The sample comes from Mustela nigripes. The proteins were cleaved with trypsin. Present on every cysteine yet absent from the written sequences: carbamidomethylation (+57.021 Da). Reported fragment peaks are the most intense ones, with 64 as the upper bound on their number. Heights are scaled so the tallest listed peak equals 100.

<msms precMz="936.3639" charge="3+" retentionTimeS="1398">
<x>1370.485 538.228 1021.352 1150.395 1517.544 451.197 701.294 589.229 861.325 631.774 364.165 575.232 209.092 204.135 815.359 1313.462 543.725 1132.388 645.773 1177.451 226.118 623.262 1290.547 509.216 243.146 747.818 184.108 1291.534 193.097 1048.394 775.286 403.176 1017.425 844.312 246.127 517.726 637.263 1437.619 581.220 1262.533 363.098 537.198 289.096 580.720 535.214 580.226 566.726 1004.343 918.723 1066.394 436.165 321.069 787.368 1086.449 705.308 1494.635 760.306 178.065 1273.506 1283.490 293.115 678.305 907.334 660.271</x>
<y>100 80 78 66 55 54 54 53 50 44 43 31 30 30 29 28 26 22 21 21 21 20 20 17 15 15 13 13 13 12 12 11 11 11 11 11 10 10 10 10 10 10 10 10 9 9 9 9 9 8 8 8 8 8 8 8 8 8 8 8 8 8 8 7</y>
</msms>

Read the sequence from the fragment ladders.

Converting the precursor at m/z 936.3639 (3+) to neutral mass gives 2806.070 Da.

Reading from the C-terminal end, the y series starts at water plus a proton (19.018):
y2 204.135: +185.117 = a gap that could be G + K
y3 364.165: +160.030 = C(+57.02)
y4 451.197: +87.032 = S
y5 538.228: +87.031 = S
y6 701.294: +163.066 = Y
y7 861.325: +160.031 = C(+57.02)
y8 1021.352: +160.027 = C(+57.02)
y9 1150.395: +129.043 = E
y10 1313.462: +163.067 = Y
y11 1370.485: +57.023 = G
y12 1517.544: +147.059 = F
From the final y ion to the full peptide (MH+): 1289.53 = a gap, left open

The b-ion series, read from the N-terminus, with a start of 1.007 (one proton):
b2 243.146: +242.139 = a gap that could be E + L/I, or K + N
b3 403.176: +160.030 = C(+57.02)
b5 678.305: +275.129 = a gap that could be F + Q, or K + M(+15.99)
b6 815.359: +137.054 = H
b8 1017.425: +202.066 = a gap that could be A + M, or D + S
b9 1177.451: +160.026 = C(+57.02)
b10 1290.547: +113.096 = L/I
b11 1437.619: +147.072 = F
b12 1494.635: +57.016 = G

So far the sequence reads [242.139]C[275.129]H[202.066]CLFGYECCYSSC[185.117], with masses in place of the unread parts. L stands for leucine or isoleucine, which have the same mass.

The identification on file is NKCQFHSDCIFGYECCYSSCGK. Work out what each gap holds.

242.139 Da is NK, whose residues add up to 242.138.
275.129 Da is QF, whose residues add up to 275.127.
202.066 Da is SD, whose residues add up to 202.059.
185.117 Da is GK, whose residues add up to 185.116.
Total: 2806.070 Da calculated, 2806.070 Da from the precursor.

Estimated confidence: very strong, 99%
Fragment ions:
204.135  y2
226.118  b2-17
243.146  b2
289.096  internal-CQ
293.115  internal-YE
321.069  internal-CC
363.098  internal-SDC
364.165  y3
403.176  b3
436.165  internal-CQF
451.197  y4
509.216  b8^2+
538.228  y5
580.226  b9-18^2+
580.720  b9-17^2+
581.220  b9-17^2+ isotope
589.229  b9^2+
637.263  b10-17^2+
645.773  b10^2+
678.305  b5
701.294  y6
747.818  b12^2+
787.368  a6
815.359  b6
861.325  y7
1004.343  y8-17
1017.425  b8
1021.352  y8
1132.388  y9-18
1150.395  y9
1177.451  b9
1273.506  b10-17
1290.547  b10
1313.462  y10
1370.485  y11
1437.619  b11
1494.635  b12
1517.544  y12